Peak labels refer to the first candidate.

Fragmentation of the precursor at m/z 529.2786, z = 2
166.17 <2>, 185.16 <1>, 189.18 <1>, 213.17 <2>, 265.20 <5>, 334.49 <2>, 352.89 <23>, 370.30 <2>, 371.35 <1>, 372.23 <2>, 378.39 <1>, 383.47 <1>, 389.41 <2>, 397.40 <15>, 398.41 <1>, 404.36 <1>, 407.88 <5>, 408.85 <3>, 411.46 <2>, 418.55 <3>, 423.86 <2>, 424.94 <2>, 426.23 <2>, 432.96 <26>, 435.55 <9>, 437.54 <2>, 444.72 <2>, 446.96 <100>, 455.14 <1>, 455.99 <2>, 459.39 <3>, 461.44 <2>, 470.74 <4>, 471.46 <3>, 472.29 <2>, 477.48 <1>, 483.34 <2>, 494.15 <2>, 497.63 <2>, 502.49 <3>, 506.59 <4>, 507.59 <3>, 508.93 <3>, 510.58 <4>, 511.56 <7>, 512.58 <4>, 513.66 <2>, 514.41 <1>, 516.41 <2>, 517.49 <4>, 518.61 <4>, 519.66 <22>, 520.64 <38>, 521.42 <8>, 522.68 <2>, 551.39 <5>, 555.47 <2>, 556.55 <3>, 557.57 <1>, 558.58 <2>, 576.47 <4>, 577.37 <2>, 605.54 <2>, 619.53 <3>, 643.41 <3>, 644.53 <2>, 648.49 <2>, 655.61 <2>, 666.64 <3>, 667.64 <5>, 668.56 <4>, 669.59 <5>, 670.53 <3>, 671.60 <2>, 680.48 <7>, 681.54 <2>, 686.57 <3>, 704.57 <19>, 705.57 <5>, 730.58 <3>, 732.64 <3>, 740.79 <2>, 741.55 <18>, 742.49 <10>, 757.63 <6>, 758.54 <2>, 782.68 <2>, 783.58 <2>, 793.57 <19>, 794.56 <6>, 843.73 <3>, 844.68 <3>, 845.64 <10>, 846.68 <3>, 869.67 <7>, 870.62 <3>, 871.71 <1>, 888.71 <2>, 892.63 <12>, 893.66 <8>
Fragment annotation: 446.96 is b8 2+; 520.64 is parent-H2O 2+; 793.57 is b7; 741.55 is y6; 397.40 is b4-NH3 or b7 2+; 892.63 is b8; 742.49 is y6 iso1; 435.55 is y7 2+; 893.66 is b8 iso1; 869.67 is y7; 680.48 is b6; 794.56 is b7 iso1; 551.39 is b5; 265.20 is y2; 870.62 is y7 iso1; 681.54 is b6 iso1
Ranking:
* GMKPHELVF	99%
Elemental formula: C49H76N12O12S
Error: +0.0 ppm
Bond coverage: 6 of 8
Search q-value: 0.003
Neutral mass: 1056.543 Da
Stretches of unproven order: G1-M2, P4-H5

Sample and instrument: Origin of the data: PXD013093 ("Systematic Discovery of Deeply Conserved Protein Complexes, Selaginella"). The sample under study is from Selaginella moellendorffii. Recorded for this sample: run type: fraction series; material: green tissue; extract: native protein extract, size exclusion chromatography; fraction: SEC fraction 04. Proteolysis: trypsin. The instrument in this experiment was Orbitrap Fusion Lumos. Fragment tolerance: 0.5 m/z.